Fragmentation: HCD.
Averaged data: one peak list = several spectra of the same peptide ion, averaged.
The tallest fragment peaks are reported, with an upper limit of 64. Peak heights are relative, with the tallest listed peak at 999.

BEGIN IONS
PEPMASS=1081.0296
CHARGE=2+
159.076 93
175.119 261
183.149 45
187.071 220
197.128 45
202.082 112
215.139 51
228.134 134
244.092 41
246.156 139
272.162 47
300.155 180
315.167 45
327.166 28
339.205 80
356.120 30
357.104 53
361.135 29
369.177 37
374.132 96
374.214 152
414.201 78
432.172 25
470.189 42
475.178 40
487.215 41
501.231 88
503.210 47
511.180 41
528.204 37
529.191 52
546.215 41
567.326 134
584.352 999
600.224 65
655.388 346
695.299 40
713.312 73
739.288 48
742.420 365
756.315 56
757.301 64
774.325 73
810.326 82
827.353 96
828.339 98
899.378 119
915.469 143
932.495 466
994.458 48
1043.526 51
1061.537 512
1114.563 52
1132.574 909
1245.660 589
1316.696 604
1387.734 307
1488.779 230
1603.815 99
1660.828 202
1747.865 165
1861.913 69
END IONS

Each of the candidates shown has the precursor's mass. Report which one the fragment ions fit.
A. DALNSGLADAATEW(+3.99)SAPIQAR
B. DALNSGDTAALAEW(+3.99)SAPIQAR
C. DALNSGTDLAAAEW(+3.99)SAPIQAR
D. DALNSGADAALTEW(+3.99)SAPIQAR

Select B (DALNSGDTAALAEW(+3.99)SAPIQAR). Matched b and y ion counts: 16 for A, 22 for B, 19 for C and 16 for D.

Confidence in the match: confident
Peaks accounted for: 159.076 is a2, 175.119 is y1, 187.071 is b2, 202.082 is internal NS, 228.134 is internal LN, 246.156 is y2, 272.162 is a3, 300.155 is b3, 315.167 is internal LNS, 339.205 is internal PIQ, 361.135 is internal SGDT, 374.132 is internal NSGD, 374.214 is y3, 414.201 is b4, 501.231 is b5, 567.326 is y5-NH3, 584.352 is y5, 655.388 is y6, 742.420 is y7, 756.315 is b8-H2O, 757.301 is b8-NH3, 774.325 is b8, 827.353 is b9-H2O, 828.339 is b9-NH3, 899.378 is b10-NH3, 915.469 is y8-NH3, 932.495 is y8, 1043.526 is y9-H2O, 1061.537 is y9, 1114.563 is y10-H2O, 1132.574 is y10, 1245.660 is y11, 1316.696 is y12, 1387.734 is y13, 1488.779 is y14, 1603.815 is y15, 1660.828 is y16, 1747.865 is y17, 1861.913 is y18